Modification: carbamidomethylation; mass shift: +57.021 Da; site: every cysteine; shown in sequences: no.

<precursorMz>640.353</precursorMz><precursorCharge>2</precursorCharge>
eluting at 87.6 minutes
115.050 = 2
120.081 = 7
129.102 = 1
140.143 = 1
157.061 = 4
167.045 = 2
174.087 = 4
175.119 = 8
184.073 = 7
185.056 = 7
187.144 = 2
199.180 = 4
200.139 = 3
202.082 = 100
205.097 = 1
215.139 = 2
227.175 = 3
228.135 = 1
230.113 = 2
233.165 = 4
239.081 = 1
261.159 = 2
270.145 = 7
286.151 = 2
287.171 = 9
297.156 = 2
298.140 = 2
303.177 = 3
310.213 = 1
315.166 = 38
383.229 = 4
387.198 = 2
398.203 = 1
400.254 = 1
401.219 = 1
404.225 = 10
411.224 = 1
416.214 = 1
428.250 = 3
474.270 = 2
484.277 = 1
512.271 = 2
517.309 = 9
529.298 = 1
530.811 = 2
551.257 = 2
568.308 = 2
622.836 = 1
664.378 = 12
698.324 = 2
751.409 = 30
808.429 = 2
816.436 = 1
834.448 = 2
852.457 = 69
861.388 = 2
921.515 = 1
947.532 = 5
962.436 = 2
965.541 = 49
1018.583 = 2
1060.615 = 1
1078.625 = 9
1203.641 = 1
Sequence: SNILTSFLTQR
Confidence: 99%
PTMs: none; Intensity explained: 90%; Bonds covered: 9 of 10; Source protein: protein disulfide-isomerase (A0A0F7SW28); Protein's organism: Phaffia rhodozyma
Fragment annotation:
* 120.081 = Imm-F
* 174.087 = a2
* 175.119 = y1
* 184.073 = b2-18
* 185.056 = b2-17
* 187.144 = int(LT-28)
* 199.180 = int(IL-28)
* 200.139 = int(NI-28)
* 202.082 = b2
* 215.139 = int(LT)
* 227.175 = int(IL)
* 228.135 = int(NI)
* 230.113 = int(TQ)
* 233.165 = int(FL-28)
* 261.159 = int(FL)
* 286.151 = y2-17
* 287.171 = a3
* 297.156 = b3-18
* 298.140 = b3-17
* 303.177 = y2
* 315.166 = b3
* 387.198 = y3-17
* 400.254 = a4
* 404.225 = y3
* 411.224 = b4-17
* 428.250 = b4
* 474.270 = y8-18^2
* 512.271 = b5-17
* 517.309 = y4
* 529.298 = b5
* 530.811 = y9-18^2
* 664.378 = y5
* 751.409 = y6
* 834.448 = y7-18
* 852.457 = y7
* 947.532 = y8-18
* 965.541 = y8
* 1060.615 = y9-18
* 1078.625 = y9

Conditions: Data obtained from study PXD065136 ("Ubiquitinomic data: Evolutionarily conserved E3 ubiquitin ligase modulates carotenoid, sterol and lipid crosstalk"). The sample was prepared from Phaffia rhodozyma. Recorded for this sample: strain: CBS 6938; material: cells; time: 12 h culture; extract: K-ε-GG ubiquitin remnant peptide enrichment. Enzyme used for proteolysis: trypsin. Tandem mass spectra were obtained on Q Exactive HF-X by means of HCD fragmentation.